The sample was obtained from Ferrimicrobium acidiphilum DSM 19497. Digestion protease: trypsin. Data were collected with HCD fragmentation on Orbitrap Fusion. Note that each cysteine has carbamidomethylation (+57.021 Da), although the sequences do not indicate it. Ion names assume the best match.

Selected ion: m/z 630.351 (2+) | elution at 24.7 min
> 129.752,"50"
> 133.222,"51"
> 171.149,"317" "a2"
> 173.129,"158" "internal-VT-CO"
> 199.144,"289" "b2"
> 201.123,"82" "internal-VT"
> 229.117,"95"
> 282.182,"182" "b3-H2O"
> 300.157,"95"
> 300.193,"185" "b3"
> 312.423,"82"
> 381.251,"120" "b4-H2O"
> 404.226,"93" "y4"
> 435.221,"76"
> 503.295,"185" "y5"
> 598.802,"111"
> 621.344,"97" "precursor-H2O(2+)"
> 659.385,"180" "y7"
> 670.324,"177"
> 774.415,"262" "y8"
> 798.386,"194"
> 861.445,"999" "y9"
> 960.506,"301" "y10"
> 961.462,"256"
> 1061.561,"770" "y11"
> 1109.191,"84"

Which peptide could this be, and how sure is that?
1. VVTVSDGVVAGTR, 99%

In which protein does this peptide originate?
Molybdopterin adenylyltransferase (mog, A0A0D8FT89), residues 6 to 18.

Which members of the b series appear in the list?
b2 and b3.